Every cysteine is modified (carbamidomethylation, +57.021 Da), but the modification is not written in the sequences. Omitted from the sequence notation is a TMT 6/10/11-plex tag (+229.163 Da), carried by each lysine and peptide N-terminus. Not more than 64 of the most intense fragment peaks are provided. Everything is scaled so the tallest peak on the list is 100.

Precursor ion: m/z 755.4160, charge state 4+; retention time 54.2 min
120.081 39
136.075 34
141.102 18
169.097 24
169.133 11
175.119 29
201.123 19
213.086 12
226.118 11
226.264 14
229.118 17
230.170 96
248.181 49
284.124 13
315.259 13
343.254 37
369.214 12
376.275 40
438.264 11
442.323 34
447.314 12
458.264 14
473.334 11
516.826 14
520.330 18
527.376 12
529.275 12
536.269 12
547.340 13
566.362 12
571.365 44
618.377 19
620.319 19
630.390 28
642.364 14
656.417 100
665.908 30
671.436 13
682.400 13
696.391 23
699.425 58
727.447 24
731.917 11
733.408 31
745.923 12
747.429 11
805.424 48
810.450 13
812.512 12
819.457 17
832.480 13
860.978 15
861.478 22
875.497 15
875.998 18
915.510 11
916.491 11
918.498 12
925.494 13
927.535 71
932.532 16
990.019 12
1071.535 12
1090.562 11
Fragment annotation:
* 175.119 = y1 +R
* 805.424 = y6
* 918.498 = y7 +L
* 745.923 = y10(2+) +QSK
* 810.450 = y11(2+) +E
* 860.978 = y12(2+) +T
* 925.494 = y13(2+) +E
* 990.019 = y14(2+) +E
* 343.254 = b1 +L
* 442.323 = b2 +V
* 571.365 = b3 +E
* 699.425 = b4 +Q
* 812.512 = b5 +L
* 927.535 = b6 +D
* 916.491 = y13-H2O(2+)
* 682.400 = b4-NH3
* 315.259 = a1
* 136.075 = immonium Y
* 230.170 = tag ion
* 861.478 = y12(2+) isotope
Top hit: LVEQLDIEETEQSKLPQYLER, 0.99
Mods: only the fixed ones; Elemental formula: C128[13C]8H222N30[15N]2O44; Mass error: +0.7 ppm; Matched intensity: 41%; Bond coverage: 14 of 20; Measured neutral mass: 3017.635 Da; Order taken from the database: Q12-K14, P16-E20

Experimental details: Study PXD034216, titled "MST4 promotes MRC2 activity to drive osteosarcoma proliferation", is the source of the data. Organism: Homo sapiens. Conditions of this sample: strain: SaOS-2; material: osteosarcoma cells; tmt mix: MST4 overexpression and empty vector control, three replicates each. Cleaved with trypsin. Which instrument and fragmentation? Orbitrap Fusion and HCD.